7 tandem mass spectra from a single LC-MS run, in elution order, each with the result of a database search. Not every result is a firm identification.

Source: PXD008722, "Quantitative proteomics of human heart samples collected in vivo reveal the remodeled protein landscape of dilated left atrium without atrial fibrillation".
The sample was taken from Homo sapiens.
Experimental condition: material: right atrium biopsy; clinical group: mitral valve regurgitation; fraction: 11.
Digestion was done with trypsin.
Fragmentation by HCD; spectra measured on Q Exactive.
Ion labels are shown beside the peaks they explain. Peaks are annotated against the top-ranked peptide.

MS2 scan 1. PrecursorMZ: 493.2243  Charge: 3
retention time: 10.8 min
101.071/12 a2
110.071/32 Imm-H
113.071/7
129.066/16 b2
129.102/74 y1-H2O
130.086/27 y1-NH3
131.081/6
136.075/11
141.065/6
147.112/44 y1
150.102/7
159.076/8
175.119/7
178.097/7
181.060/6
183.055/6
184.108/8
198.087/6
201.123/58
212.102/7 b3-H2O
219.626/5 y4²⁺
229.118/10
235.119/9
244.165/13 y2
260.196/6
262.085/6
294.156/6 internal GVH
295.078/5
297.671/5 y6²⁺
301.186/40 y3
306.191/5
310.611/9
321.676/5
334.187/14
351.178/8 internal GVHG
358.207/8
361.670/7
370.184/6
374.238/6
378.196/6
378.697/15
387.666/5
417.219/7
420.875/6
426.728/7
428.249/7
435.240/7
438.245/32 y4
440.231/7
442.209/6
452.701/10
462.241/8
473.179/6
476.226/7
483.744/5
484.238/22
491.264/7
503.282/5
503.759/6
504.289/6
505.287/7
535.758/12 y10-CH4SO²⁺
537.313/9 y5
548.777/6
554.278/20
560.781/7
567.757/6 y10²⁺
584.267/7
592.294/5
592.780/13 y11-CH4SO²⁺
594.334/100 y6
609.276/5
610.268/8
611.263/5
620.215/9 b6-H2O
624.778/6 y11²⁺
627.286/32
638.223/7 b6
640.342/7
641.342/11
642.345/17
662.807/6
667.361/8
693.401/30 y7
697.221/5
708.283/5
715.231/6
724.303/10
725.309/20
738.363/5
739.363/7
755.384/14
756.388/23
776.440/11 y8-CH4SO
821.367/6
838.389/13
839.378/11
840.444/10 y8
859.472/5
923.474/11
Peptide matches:
#1 AGTNMM[+31.9898]M[+15.9949]VGVHGPK - uncertain
#2 AGTNM[+31.9898]MM[+15.9949]VGVHGPK - outside chance
These differ only in where the modification sits.
Protein match: Filamin-C (FLNC, Q14315) | Species: Homo sapiens | Observed mass: 1476.651 Da

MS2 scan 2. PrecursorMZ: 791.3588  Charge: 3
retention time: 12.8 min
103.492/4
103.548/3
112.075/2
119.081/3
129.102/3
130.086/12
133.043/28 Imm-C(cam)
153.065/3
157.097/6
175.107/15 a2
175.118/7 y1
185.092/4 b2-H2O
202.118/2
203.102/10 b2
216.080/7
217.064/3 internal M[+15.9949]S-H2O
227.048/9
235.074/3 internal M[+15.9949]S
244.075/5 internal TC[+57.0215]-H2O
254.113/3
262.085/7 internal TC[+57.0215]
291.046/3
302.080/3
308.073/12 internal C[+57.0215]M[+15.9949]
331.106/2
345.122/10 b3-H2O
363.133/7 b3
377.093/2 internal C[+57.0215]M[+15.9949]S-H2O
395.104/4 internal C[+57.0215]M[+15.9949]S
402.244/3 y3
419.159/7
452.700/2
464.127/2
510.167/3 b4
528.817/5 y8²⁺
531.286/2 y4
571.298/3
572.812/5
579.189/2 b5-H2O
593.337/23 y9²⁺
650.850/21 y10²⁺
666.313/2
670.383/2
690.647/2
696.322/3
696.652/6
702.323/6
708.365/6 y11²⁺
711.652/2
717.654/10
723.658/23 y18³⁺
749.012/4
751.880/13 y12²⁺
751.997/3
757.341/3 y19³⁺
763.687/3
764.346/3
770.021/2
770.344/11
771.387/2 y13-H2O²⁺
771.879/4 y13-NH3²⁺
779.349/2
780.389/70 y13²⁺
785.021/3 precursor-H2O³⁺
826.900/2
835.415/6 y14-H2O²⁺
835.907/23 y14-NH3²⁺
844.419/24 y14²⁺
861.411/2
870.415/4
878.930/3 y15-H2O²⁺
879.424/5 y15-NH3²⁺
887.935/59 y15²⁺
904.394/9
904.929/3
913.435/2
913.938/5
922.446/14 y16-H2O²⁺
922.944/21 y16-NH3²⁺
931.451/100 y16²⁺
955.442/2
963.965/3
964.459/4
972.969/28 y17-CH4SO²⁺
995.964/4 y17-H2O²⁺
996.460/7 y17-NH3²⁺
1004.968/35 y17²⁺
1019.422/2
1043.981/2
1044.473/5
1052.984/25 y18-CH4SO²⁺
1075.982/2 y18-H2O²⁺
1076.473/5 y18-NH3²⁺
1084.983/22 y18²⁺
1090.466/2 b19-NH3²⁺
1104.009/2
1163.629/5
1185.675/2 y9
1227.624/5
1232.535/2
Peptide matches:
#1 TTC[+57.0215]M[+15.9949]SSQGSDDEQIKRENIR selected as M+1 - secure
Chemical formula: C91H155N31O39S2 | Protein match: Septin-10 (SEPTIN10, Q9P0V9) | Species: Homo sapiens | Observed mass: 2371.055 Da (M+1 peak)

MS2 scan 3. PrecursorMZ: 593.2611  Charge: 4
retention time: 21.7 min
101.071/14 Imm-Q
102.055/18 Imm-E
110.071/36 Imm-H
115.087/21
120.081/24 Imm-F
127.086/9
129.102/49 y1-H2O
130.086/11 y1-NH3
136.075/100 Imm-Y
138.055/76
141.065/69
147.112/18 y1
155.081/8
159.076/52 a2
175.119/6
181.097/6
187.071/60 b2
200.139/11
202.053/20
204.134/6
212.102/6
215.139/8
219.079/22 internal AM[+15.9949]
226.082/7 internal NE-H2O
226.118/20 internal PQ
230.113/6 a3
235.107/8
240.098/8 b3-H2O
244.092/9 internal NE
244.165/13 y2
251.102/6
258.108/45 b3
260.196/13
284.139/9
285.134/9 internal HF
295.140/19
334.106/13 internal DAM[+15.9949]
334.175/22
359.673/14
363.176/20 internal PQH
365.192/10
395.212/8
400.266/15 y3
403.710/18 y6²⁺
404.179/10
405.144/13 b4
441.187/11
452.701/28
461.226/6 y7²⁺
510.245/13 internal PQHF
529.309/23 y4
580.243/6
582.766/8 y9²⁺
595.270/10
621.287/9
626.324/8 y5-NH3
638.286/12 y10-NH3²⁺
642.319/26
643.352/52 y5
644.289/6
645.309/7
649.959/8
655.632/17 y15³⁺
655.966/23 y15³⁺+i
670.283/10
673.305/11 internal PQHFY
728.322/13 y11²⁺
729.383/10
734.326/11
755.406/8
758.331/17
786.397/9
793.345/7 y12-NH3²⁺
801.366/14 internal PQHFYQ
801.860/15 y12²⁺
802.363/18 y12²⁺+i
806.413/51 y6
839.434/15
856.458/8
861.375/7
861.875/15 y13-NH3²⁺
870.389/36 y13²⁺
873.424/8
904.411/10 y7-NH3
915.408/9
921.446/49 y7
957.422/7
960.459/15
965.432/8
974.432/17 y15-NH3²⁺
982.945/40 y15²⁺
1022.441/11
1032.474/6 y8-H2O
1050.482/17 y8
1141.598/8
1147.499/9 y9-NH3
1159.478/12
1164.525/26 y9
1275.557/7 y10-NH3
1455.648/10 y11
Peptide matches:
#1 ADAM[+15.9949]PQHFYQNEDYNERPK selected as M+1 - secure
Chemical formula: C102H145N29O35S | Protein match: Cardiomyopathy-associated protein 5 (CMYA5, Q8N3K9) | Species: Homo sapiens | Observed mass: 2369.015 Da (M+1 peak)

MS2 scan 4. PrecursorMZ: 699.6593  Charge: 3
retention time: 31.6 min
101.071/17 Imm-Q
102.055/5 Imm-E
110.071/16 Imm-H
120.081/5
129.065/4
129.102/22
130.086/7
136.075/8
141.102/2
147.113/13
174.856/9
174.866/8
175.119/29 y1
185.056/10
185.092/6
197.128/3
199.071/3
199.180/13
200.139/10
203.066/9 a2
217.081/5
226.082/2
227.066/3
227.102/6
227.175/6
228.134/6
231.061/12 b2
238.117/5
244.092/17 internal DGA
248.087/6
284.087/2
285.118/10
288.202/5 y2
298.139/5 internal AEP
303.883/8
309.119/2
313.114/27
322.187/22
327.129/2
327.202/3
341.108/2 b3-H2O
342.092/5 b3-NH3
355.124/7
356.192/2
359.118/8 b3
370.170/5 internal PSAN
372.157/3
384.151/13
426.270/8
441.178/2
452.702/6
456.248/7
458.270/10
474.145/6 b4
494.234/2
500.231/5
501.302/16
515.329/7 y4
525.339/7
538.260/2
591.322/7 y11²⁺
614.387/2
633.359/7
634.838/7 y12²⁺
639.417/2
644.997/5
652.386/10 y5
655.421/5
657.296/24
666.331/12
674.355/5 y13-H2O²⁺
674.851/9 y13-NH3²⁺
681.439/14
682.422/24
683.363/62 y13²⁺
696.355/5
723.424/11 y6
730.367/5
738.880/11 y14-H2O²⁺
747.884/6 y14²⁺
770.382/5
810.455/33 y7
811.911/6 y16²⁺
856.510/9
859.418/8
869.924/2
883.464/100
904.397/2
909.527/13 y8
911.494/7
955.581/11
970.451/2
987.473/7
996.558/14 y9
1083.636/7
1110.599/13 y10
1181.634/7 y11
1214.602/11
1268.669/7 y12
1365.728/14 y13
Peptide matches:
#1 DDQDGAEPSANSVSAHNLLR selected as M+1 - secure
Chemical formula: C84H134N28O35 | Protein match: Spermatogenesis-associated protein 20 (SPATA20, Q8TB22) | Species: Homo sapiens | Observed mass: 2095.956 Da (M+1 peak)

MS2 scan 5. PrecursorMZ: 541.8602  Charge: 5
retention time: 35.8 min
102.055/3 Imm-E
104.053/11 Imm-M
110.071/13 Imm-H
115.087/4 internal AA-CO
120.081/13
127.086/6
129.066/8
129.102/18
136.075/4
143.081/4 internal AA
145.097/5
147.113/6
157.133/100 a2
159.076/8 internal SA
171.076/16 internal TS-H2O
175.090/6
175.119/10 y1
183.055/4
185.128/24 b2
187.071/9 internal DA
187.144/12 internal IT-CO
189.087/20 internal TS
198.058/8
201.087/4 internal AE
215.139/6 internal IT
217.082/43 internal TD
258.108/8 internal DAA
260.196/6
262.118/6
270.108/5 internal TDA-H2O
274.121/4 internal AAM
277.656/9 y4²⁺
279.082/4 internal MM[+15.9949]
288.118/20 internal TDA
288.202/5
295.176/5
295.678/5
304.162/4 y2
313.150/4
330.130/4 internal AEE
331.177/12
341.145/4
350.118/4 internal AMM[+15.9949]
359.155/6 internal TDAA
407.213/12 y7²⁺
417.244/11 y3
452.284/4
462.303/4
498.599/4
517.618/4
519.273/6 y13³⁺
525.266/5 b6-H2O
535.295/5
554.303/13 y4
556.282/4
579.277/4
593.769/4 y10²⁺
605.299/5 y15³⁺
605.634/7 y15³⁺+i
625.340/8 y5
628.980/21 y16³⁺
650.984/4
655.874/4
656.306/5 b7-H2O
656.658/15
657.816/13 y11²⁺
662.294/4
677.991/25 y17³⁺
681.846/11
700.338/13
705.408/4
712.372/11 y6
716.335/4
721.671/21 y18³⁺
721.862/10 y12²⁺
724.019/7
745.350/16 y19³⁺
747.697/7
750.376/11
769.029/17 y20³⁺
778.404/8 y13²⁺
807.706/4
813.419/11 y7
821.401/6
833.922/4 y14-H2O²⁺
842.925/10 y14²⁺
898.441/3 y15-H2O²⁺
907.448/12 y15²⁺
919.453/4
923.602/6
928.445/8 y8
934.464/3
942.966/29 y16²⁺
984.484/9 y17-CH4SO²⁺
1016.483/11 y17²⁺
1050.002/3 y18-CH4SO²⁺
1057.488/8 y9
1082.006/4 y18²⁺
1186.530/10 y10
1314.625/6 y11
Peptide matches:
#1 AITDAAMM[+15.9949]AEELKKEQ[+0.9840]DTSAHLER - probable
Chemical formula: C111H185N31O43S2 | Observed mass: 2704.265 Da

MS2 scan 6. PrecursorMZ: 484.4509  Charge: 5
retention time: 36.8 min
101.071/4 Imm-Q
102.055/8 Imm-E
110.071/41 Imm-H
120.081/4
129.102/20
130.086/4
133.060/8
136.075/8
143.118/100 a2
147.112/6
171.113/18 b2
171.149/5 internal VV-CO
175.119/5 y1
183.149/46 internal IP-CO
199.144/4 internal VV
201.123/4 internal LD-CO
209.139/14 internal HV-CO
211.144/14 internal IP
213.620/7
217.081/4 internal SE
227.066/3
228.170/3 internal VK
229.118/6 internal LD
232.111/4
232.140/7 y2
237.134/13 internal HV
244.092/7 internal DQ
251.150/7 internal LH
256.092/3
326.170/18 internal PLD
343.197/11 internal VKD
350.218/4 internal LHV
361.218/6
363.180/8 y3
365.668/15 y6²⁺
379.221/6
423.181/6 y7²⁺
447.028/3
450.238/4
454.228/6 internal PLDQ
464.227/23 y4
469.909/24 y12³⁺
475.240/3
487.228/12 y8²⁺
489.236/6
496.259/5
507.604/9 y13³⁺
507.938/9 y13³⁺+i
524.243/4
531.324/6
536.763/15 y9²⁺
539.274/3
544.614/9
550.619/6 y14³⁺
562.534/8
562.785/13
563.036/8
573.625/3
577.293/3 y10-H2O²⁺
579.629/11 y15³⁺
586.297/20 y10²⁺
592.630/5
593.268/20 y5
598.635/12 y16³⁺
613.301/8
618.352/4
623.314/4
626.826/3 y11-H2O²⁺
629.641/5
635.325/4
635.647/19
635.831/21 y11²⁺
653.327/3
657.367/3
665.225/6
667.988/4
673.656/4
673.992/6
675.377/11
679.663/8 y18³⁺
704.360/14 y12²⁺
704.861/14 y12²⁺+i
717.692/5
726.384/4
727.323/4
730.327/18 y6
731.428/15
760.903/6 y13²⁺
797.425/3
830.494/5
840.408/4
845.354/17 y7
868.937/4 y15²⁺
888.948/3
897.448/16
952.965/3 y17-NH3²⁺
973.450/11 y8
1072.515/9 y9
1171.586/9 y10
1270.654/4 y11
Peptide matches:
#1 GIPLDQGSELHVVVKDHETMGR selected as M+1 - secure
Chemical formula: C103H169N31O34S | Protein match: Dysferlin (DYSF, O75923) | Species: Homo sapiens | Observed mass: 2417.218 Da (M+1 peak)

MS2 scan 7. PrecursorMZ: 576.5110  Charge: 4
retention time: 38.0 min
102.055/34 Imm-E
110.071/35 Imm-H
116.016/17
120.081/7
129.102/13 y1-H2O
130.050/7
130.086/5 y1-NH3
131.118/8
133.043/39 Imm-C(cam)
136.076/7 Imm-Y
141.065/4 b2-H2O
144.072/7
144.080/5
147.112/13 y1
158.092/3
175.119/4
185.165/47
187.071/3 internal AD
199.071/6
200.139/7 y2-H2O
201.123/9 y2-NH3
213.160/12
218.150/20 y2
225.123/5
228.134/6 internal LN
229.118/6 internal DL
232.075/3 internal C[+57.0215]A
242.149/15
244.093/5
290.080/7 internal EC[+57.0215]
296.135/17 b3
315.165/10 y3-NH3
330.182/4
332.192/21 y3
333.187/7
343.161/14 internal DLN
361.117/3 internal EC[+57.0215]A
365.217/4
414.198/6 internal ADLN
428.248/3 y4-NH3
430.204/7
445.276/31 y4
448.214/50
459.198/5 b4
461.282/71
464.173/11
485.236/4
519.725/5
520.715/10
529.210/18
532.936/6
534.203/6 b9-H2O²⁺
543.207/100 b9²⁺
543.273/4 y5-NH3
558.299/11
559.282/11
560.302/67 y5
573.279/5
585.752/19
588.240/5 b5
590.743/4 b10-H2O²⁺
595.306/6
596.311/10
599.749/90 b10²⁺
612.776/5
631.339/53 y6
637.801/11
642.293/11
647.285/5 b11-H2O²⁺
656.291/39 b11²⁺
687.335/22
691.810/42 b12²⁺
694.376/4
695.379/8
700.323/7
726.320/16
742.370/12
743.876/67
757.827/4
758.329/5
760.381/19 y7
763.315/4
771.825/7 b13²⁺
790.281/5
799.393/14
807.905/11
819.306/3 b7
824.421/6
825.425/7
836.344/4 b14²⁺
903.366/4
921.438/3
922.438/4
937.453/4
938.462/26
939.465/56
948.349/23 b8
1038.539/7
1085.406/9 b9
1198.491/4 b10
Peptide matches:
#1 TGHYEC[+57.0215]AEHLIAC[+57.0215]EADLNAK selected as M+1 - secure
Chemical formula: C96H148N28O34S2 | Protein match: Ankyrin repeat domain-containing protein 1 (ANKRD1, Q15327) | Species: Homo sapiens | Observed mass: 2302.015 Da (M+1 peak)